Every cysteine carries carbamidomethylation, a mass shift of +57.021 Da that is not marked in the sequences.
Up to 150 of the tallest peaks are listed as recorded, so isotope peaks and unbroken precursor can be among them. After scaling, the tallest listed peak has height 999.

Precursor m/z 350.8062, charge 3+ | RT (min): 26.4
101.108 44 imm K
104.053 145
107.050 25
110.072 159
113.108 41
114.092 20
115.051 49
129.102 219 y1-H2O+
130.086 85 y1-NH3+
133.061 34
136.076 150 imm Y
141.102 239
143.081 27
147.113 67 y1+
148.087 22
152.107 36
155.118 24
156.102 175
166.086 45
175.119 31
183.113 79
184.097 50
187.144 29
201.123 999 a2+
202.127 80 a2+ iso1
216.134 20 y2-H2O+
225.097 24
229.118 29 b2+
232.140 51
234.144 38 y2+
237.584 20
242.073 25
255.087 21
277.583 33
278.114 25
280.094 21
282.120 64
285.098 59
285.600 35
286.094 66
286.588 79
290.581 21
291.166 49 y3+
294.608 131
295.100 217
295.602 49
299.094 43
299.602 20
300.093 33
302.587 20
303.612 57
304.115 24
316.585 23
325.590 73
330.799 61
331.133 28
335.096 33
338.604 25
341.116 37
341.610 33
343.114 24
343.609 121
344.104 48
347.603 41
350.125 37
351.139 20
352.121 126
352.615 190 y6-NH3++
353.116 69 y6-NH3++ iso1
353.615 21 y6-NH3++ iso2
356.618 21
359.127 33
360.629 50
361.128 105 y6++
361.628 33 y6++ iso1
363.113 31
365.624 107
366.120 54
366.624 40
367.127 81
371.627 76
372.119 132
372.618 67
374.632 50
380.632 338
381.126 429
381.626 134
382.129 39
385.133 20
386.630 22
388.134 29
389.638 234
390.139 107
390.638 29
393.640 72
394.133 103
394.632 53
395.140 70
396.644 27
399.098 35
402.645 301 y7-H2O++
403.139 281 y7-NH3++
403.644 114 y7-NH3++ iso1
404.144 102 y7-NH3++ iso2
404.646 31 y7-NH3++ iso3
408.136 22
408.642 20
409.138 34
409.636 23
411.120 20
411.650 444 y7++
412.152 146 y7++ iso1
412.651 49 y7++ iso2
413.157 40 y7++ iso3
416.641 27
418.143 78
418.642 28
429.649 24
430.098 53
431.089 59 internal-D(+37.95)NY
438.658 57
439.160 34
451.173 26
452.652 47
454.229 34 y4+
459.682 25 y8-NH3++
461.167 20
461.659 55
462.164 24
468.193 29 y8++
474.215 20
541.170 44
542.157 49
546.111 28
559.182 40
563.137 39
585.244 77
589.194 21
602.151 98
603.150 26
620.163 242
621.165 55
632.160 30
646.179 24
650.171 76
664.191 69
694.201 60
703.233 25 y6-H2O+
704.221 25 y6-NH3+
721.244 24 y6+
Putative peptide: DITDNYGSK and a calcium ion in place of two protons (+37.947 Da), position not fixed by the fragments - 0.90
Neutral mass: 1049.397 Da

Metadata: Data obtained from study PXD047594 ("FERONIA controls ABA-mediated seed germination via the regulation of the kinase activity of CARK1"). The sample originates from Arabidopsis thaliana. Conditions of this sample: material: immunoprecipitated protein; extract: immunoprecipitation, tryptic digest. The protease here was trypsin. Measured on Q Exactive HF (HCD).